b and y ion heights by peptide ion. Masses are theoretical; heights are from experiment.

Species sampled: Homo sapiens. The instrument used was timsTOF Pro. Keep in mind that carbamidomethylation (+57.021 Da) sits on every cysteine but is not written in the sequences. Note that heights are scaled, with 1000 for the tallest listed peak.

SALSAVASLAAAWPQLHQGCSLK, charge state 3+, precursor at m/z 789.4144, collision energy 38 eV
BEGIN PEAKS
    Masse 272.160 Int. 691 = b3+
    Masse 359.193 Int. 292 = b4+
    Masse 415.203 Int. 354 = y7++
    Masse 430.230 Int. 657 = b5+
    Masse 507.260 Int. 169 = y4+
    Masse 529.298 Int. 337 = b6+
    Masse 535.774 Int. 326 = y9++
    Masse 564.281 Int. 444 = y5+
    Masse 584.301 Int. 876 = y10++
    Masse 600.335 Int. 983 = b7+
    Masse 677.340 Int. 820 = y11++
    Masse 687.367 Int. 472 = b8+
    Masse 692.340 Int. 444 = y6+
    Masse 712.859 Int. 275 = y12++
    Masse 748.377 Int. 489 = y13++
    Masse 783.896 Int. 410 = y14++
    Masse 800.451 Int. 214 = b9+
    Masse 829.398 Int. 427 = y7+
    Masse 840.438 Int. 230 = y15++
    Masse 871.488 Int. 236 = b10+
    Masse 883.954 Int. 489 = y16++
    Masse 919.473 Int. 1000 = y17++
    Masse 930.492 Int. 56 = b19++
    Masse 942.483 Int. 303 = y8+
    Masse 969.007 Int. 343 = y18++
    Masse 1004.525 Int. 264 = y19++
    Masse 1048.041 Int. 169 = y20++
    Masse 1070.541 Int. 247 = y9+
    Masse 1104.583 Int. 343 = y21++
    Masse 1167.594 Int. 551 = y10+
    Masse 1353.673 Int. 157 = y11+
    Masse 1424.710 Int. 303 = y12+
    Masse 1495.747 Int. 247 = y13+
END PEAKS

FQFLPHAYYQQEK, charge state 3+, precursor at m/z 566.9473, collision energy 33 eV
BEGIN PEAKS
    Masse 276.134 Int. 479 = b2+
    Masse 404.214 Int. 493 = y3+
    Masse 532.273 Int. 356 = y4+
    Masse 533.751 Int. 1000 = y8++
    Masse 582.278 Int. 726 = y9++
    Masse 638.820 Int. 233 = y10++
    Masse 695.336 Int. 322 = y5+
    Masse 776.383 Int. 431 = y12++
    Masse 841.436 Int. 336 = b7+
    Masse 858.399 Int. 192 = y6+
    Masse 929.436 Int. 562 = y7+
    Masse 1066.495 Int. 315 = y8+
    Masse 1163.548 Int. 390 = y9+
END PEAKS

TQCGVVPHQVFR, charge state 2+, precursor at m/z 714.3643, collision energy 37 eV
BEGIN PEAKS
    Masse 230.114 Int. 1000 = b2+
    Masse 322.187 Int. 183 = y2+
    Masse 390.144 Int. 508 = b3+
    Masse 447.166 Int. 467 = b4+
    Masse 546.234 Int. 358 = b5+
    Masse 549.314 Int. 425 = y4+
    Masse 645.302 Int. 92 = b6+
    Masse 783.426 Int. 433 = y6+
    Masse 882.494 Int. 475 = y7+
    Masse 1198.615 Int. 83 = y10+
END PEAKS